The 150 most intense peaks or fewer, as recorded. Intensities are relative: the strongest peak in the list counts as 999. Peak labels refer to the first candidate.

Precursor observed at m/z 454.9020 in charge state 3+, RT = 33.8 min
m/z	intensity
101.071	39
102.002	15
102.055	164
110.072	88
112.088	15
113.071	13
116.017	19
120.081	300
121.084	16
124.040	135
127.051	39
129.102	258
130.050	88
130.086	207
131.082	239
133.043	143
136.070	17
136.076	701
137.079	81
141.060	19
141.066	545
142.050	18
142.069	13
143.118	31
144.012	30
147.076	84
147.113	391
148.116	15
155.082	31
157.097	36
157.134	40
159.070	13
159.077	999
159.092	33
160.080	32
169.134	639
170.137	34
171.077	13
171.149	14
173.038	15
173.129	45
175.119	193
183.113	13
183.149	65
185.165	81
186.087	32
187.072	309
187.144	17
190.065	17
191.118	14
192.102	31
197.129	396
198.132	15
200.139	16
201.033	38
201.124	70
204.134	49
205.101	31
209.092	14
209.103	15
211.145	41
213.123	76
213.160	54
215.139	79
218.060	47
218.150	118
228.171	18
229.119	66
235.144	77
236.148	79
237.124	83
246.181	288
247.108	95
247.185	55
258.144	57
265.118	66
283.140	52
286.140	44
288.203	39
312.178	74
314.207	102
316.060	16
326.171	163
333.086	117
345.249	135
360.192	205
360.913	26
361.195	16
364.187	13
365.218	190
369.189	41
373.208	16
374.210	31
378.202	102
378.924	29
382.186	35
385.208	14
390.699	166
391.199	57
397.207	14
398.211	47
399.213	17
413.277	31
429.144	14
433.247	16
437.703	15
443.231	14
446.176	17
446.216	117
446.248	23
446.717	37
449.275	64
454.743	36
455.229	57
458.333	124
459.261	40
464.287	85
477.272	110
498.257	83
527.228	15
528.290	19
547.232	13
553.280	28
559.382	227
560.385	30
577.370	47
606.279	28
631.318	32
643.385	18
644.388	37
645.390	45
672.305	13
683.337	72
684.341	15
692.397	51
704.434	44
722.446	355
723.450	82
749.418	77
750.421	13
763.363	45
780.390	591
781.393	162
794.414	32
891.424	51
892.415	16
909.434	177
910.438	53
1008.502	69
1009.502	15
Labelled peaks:
175.119 → y1 +R
312.178 → y2 +H
498.257 → y3 +W
683.337 → y5 +GQ
780.390 → y6 +P
390.699 → y6^2+
909.434 → y7 +E
1008.502 → y8 +V
553.280 → y9^2+ +P
369.189 → y9^3+
159.077 → b2 +SA
258.144 → b3 +V
763.363 → y6-17
382.186 → y6-17^2+
891.424 → y7-18
446.216 → y7-18^2+
141.066 → b2-18
131.082 → a2
283.140 → int(PGQ)
326.171 → int(PVE)
606.279 → int(PGQWH)
101.071 → immonium Q
102.055 → immonium E
110.072 → immonium H
112.088 → immonium R-17
159.092 → immonium W
142.069 → b2-18 isotope
160.080 → b2 isotope
391.199 → y6^2+ isotope
446.717 → y7-18^2+ isotope
684.341 → y5 isotope
781.393 → y6 isotope
910.438 → y7 isotope
1009.502 → y8 isotope
Top hit: SAVPVEPGQWHR 0.99
PTMs: none
Molecular formula: C61H91N19O17
Precursor mass error: +0.1 ppm
Intensity explained: 34%
Measured neutral mass: 1361.684 Da
Cleavage: one end was not made by the enzyme
Order taken from the database: S1-A2, G8-Q9

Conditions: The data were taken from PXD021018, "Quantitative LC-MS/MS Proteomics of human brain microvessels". Taxonomy: Homo sapiens. Conditions of this sample: material: brain microvessels; extract: tryptic peptides (FASP). Protein cleavage by trypsin. These are HCD spectra acquired on Q Exactive HF.